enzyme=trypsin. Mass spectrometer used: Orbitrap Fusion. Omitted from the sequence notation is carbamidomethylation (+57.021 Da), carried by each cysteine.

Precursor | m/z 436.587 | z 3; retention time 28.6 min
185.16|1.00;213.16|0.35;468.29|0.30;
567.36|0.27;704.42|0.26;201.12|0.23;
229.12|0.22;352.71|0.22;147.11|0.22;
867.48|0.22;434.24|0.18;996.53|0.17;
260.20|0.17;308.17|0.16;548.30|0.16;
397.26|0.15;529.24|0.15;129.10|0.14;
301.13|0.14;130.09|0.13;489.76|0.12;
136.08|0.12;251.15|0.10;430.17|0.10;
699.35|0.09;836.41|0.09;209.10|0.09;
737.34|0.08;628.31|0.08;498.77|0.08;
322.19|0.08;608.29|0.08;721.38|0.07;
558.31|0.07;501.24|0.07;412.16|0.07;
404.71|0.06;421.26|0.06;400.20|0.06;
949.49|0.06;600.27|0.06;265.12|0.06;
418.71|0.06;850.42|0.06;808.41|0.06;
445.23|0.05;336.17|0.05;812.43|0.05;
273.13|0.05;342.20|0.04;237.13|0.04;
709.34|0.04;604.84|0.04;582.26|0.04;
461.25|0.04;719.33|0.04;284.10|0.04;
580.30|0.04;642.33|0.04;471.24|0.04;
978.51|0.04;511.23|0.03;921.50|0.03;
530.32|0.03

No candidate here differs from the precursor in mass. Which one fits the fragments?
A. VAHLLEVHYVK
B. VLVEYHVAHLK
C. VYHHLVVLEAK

B
b and y ions matched to peaks: 4 for A, 14 for B and 3 for C.

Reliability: secure
Matched peaks: 147.11 (y1) | 260.20 (y2) | 397.26 (y3) | 468.29 (y4) | 567.36 (y5) | 704.42 (y6) | 352.71 (y6++) | 867.48 (y7) | 434.24 (y7++) | 996.53 (y8) | 498.77 (y8++) | 548.30 (y9++) | 604.84 (y10++) | 213.16 (b2) | 129.10 (y1-H2O) | 130.09 (y1-NH3) | 978.51 (y8-H2O) | 489.76 (y8-H2O++) | 185.16 (a2) | 201.12 (int VE-CO) | 209.10 (int AH) | 229.12 (int VE) | 237.13 (int HV) | 251.15 (int HL) | 273.13 (int YH-CO) | 301.13 (int YH) | 308.17 (int HVA) | 322.19 (int AHL) | 342.20 (int LVE) | 400.20 (int YHV) | 412.16 (int EYH-H2O) | 421.26 (int VAHL) | 430.17 (int EYH) | 445.23 (int HVAH) | 471.24 (int YHVA) | 529.24 (int VEYH) | 136.08 (Imm-Y)